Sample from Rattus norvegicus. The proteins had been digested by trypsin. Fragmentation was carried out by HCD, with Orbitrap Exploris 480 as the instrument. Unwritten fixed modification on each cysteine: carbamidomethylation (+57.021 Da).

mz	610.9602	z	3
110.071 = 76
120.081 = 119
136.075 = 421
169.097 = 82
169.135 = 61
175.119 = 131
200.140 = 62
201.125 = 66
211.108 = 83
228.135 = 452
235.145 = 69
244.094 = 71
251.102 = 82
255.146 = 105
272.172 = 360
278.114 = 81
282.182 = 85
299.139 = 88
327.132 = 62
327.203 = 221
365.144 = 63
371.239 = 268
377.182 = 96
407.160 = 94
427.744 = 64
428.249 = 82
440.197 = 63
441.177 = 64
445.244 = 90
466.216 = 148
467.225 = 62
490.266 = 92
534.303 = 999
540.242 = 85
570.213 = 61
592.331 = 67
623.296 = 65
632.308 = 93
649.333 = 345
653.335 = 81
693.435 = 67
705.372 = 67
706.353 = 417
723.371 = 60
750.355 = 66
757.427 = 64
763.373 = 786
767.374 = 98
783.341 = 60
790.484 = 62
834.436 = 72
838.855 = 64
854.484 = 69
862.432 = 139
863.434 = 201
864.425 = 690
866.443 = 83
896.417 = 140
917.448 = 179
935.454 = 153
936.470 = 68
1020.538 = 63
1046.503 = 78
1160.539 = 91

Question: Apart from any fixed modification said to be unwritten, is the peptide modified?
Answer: Yes, the peptide bears deamidation on N12.

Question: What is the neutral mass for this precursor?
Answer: 1829.859 Da. Working: subtract the proton mass 1.00728 from the m/z, then multiply by 3.

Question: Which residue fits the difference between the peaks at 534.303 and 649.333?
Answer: The gap amounts to 115.030; the matching residue is asparagine (N) with deamidation at residue mass 115.027.

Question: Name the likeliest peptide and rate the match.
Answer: INVYYNEATGGN(deam)YVPR [99%]

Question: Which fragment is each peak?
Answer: {"y4": 534.303, "y7": 763.373, "y8": 864.425, "b2": 228.135, "immonium Y": 136.075, "y6": 706.353, "y2": 272.172, "y5": 649.333, "y3": 371.239, "b3": 327.203, "y9-18": 917.448, "y9": 935.454, "b7": 896.417, "y1": 175.119, "y2-17": 255.146, "b6": 767.374, "internal NVY": 377.182, "y5-17": 632.308, "b4": 490.266, "y11-18": 1160.539, "internal YY-28": 299.139, "internal NVYY": 540.242, "b2-17": 211.108, "internal YN": 278.114, "b5": 653.335, "y10-18": 1046.503, "internal NE": 244.094, "b6-17": 750.355, "internal YYN": 441.177, "internal YY": 327.132, "a2": 200.140}

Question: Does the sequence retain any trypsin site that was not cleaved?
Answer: None present.

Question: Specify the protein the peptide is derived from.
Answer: Tubulin beta chain (Tubb4a, A6KQR9), residues 47 to 62.

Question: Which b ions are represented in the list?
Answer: b2, b3, b4, b5, b6 and b7.

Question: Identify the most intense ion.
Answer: The signal at m/z 534.303 corresponds to y4, namely the last 4 residues (YVPR), charge 1+.